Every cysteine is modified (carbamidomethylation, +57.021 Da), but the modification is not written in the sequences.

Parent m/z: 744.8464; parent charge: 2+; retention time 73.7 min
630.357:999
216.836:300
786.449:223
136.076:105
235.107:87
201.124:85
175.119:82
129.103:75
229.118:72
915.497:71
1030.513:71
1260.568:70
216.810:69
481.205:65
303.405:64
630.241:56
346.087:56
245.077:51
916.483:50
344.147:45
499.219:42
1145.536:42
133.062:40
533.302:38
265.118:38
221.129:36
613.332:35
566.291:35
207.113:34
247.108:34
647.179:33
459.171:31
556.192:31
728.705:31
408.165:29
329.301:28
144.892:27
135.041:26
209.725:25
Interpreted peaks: 175.119 [y(1) +R], 533.302 [y(5)], 630.357 [y(6) +P], 786.449 [y(8) +GV], 915.497 [y(9) +E], 1030.513 [y(10) +D], 1145.536 [y(11) +D], 1260.568 [y(12) +D], 229.118 [b(2) +LD], 344.147 [b(3) +D], 459.171 [b(4) +D], 613.332 [y(6)-NH3], 556.192 [b(5)-H2O], 201.124 [a(2)], 245.077 [internal DE], 346.087 [internal DDD]
Interpretation: LDDDDEGVPSSALR (prob. 99%)
Calculated monoisotopic mass: 1487.6740 Da
Precursor mass error: +2.9 ppm
Explained intensity: 60%
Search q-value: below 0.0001
Protein: Cyclin-dependent kinase 5 (CDK5, Q00535)
Position in protein: 37-50

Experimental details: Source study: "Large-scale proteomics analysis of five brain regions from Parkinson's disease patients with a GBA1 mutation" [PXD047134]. The sample under study is from Homo sapiens. Experimental condition: material: brain tissue; clinical group: idiopathic Parkinson's disease. The protein sample was treated with trypsin for digestion. The instrument was Q Exactive HF, and the fragmentation method was HCD.